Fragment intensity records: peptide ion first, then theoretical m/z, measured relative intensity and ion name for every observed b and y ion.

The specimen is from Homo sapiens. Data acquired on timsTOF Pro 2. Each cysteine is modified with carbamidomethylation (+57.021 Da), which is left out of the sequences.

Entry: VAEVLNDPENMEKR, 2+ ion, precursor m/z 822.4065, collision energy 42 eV
300.155/93 <b3>
399.224/38 <b4>
432.257/38 <y3>
512.308/77 <b5>
677.340/42 <y5>
741.378/71 <b7>
806.383/59 <y6>
903.435/100 <y7>
1018.462/30 <y8>
1132.505/89 <y9>
1245.589/34 <y10>
1344.658/36 <y11>
1473.700/34 <y12>
1544.737/37 <y13>

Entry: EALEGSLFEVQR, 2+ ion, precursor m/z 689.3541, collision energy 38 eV
303.178/32 <y2>
314.171/31 <b3>
402.246/48 <y3>
443.214/39 <b4>
531.289/59 <y4>
587.267/41 <b6>
678.357/51 <y5>
700.351/24 <b7>
791.441/65 <y6>
847.420/5 <b8>
878.473/64 <y7>
935.495/61 <y8>
976.462/29 <b9>
1064.537/100 <y9>
1177.621/35 <y10>

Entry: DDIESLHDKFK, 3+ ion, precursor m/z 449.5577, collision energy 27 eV
437.743/100 <y7 2+>
502.264/85 <y8 2+>
537.303/78 <y4>
558.806/60 <y9 2+>
674.362/33 <y5>
787.446/87 <y6>
874.478/56 <y7>
1003.521/67 <y8>

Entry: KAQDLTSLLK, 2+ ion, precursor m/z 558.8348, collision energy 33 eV
260.197/88 <y2>
460.313/95 <y4>
561.361/100 <y5>
657.357/82 <b6>
674.445/47 <y6>
744.389/61 <b7>
857.473/65 <b8>
917.530/64 <y8>
970.557/27 <b9>
988.567/38 <y9>

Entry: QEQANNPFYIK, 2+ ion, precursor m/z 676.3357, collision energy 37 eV
260.197/50 <y2>
386.167/58 <b3>
423.260/16 <y3>
457.204/53 <b4>
570.329/43 <y4>
571.247/100 <b5>
667.381/43 <y5>
781.424/72 <y6>
895.467/54 <y7>
966.504/53 <y8>
1094.563/90 <y9>
1223.605/10 <y10>

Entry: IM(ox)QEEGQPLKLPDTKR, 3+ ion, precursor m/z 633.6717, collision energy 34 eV
261.127/45 <b2>
389.185/63 <b3>
404.262/23 <y3>
534.332/49 <y9 2+>
616.341/59 <y5>
626.872/51 <y11 2+>
647.271/49 <b5>
691.394/56 <y12 2+>
704.292/35 <b6>
729.425/46 <y6>
755.915/63 <y13 2+>
819.944/100 <y14 2+>
832.351/49 <b7>
857.520/58 <y7>
893.462/40 <y15 2+>
929.403/26 <b8>
970.604/51 <y8>
1042.487/28 <b9>
1067.657/66 <y9>
1252.737/42 <y11>

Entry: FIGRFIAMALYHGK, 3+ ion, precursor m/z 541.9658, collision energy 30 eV
261.160/53 <b2>
504.257/16 <y4>
642.352/32 <b11 2+>
653.858/32 <y11 2+>
682.369/100 <y12 2+>
688.378/41 <y6>
738.911/34 <y13 2+>
739.392/40 <b13 2+>
890.455/35 <y8>

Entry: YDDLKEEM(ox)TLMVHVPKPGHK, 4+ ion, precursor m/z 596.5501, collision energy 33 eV
394.124/100 <b3>
438.246/51 <y4>
566.341/90 <y5>
635.304/59 <b5>
663.394/79 <y6>
745.902/93 <y13 2+>
762.462/86 <y7>
764.346/42 <b6>
893.389/66 <b7>
899.521/56 <y8>
998.589/57 <y9>
1129.630/51 <y10>
1141.472/82 <b9>

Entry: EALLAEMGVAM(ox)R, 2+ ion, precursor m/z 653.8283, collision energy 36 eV
201.087/65 <b2>
314.171/100 <b3>
427.255/48 <b4>
498.292/44 <b5>
549.281/66 <y5>
680.322/55 <y6>
809.364/49 <y7>
880.402/45 <y8>
993.486/65 <y9>
1106.570/40 <y10>
1177.607/20 <y11>

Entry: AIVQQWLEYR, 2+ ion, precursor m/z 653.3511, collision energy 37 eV
338.182/71 <y2>
467.225/45 <y3>
540.314/100 <b5>
580.309/66 <y4>
726.393/70 <b6>
766.388/44 <y5>
894.447/76 <y6>
1022.505/88 <y7>
1121.574/51 <y8>

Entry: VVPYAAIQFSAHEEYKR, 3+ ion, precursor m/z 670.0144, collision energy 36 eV
583.783/54 <y9 2+>
647.812/37 <y10 2+>
724.362/23 <y5>
739.873/46 <y12 2+>
775.392/50 <y13 2+>
861.421/25 <y6>
905.450/100 <y15 2+>
1019.490/22 <y8>
1076.578/32 <b10>
1166.559/58 <y9>
1294.617/37 <y10>

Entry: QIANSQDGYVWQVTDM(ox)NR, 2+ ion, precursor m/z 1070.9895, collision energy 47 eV
242.150/84 <b2>
427.230/17 <b4>
436.197/81 <y3>
514.262/43 <b5>
551.224/50 <y4>
642.321/100 <b6>
652.272/71 <y5>
751.340/64 <y6>
757.348/37 <b7>
879.399/63 <y7>
977.432/18 <b9>
1065.478/53 <y8>
1076.501/44 <b10>
1164.547/45 <y9>
1262.580/64 <b11>
1327.610/60 <y10>
1384.631/19 <y11>
1489.707/23 <b13>
1499.658/10 <y12>